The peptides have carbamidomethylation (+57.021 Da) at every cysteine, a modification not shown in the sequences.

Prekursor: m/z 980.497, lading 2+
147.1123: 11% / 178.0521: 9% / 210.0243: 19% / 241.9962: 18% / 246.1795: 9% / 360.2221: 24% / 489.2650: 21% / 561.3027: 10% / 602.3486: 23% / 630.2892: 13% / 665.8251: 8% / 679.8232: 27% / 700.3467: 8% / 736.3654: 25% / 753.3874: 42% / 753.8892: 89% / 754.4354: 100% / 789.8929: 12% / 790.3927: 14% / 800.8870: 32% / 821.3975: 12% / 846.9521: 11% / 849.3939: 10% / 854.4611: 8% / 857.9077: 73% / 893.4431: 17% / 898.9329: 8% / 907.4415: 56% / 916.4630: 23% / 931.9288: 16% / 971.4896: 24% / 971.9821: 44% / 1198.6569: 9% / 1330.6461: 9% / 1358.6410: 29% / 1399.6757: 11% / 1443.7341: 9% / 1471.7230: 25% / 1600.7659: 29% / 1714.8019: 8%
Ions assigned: 147.1123 -> y1, 246.1795 -> y2, 360.2221 -> y3, 489.2650 -> y4, 602.3486 -> y5, 1399.6757 -> y11, 700.3467 -> y11++, 561.3027 -> b5, 854.4611 -> b7, 630.2892 -> b10++, 1358.6410 -> b11, 679.8232 -> b11++, 1471.7230 -> b12, 736.3654 -> b12++, 1600.7659 -> b13, 800.8870 -> b13++, 1714.8019 -> b14, 857.9077 -> b14++, 907.4415 -> b15++, 849.3939 -> b14-NH3++, 898.9329 -> b15-NH3++, 1330.6461 -> a11, 1443.7341 -> a12, 971.4896 -> precursor-H2O++, 971.9821 -> precursor-NH3++
First choice: VKAFDRHCNMVLENVK
Estimated confidence: 98%
Modifications: only the fixed ones | Molecular formula: C84H138N26O24S2 | Monoisotopic mass: 1958.9819 Da | Bond coverage: 8 of 15 | From protein: Small nuclear ribonucleoprotein Sm D2 (Snrpd2, P62317) | Protein positions: 56-71 | Neutral mass: 1958.979 Da

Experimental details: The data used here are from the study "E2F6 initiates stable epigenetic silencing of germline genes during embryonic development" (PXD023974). Organism of origin: Mus musculus. The sample: strain: E14TG2a embryonic stem cells; material: nuclear extract; genotype: 3xHA-E2F6 expressing; treatment: anti-HA immunoprecipitation. MS/MS acquired on Q Exactive Plus.